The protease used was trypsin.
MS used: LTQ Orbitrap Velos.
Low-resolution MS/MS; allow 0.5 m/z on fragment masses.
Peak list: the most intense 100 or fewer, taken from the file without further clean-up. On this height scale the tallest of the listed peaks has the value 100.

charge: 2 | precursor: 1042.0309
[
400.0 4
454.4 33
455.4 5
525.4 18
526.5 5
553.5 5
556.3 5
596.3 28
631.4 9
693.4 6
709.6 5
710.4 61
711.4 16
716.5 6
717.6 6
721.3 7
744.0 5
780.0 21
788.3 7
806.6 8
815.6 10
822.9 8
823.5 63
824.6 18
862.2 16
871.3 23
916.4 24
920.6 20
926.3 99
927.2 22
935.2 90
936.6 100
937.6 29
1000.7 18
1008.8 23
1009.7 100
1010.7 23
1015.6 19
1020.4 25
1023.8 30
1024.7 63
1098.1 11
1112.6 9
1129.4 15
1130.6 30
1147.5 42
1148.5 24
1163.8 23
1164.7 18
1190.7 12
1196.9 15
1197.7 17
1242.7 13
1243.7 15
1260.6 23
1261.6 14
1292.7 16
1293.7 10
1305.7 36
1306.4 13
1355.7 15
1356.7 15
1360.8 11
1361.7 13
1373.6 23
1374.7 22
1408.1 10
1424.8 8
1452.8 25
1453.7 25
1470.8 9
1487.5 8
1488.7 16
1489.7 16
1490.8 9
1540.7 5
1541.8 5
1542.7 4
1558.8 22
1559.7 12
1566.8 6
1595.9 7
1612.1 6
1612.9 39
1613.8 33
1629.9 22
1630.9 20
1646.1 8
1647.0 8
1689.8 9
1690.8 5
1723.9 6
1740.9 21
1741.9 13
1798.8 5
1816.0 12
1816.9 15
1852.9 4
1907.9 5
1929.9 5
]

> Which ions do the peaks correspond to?
  454.4 y3
  525.4 y4
  596.3 y5
  710.4 y6
  823.5 y7
  936.6 y8
  1163.8 y10
  1292.7 y11
  1452.8 y12
  1612.9 y13
  1740.9 y14
  871.3 y14++
  935.2 y15++
  631.4 b5
  1147.5 b9
  1260.6 b10
  1373.6 b11
  1558.8 b13
  1629.9 b14
  1816.0 b15
  693.4 y6-NH3
  806.6 y7-NH3
  1595.9 y13-NH3
  1723.9 y14-NH3
  1130.6 b9-NH3
  1243.7 b10-NH3
  1355.7 b11-H2O
  1356.7 b11-NH3
  1470.8 b12-NH3
  1540.7 b13-H2O
  1541.8 b13-NH3
  1798.8 b15-NH3
  455.4 y3 isotope
  526.5 y4 isotope
  711.4 y6 isotope
  824.6 y7 isotope
  937.6 y8 isotope
  1148.5 b9 isotope
  1164.7 y10 isotope
  1261.6 b10 isotope
  1293.7 y11 isotope
  1374.7 b11 isotope
  1453.7 y12 isotope
  1542.7 b13-NH3 isotope
  1559.7 b13 isotope
  1613.8 y13 isotope
  1630.9 b14 isotope
  1741.9 y14 isotope
  1816.9 b15 isotope

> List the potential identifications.
TIQQC[+57.0215]C[+57.0215]ENILLNAAWLK[+8.0142] (secure, 99%)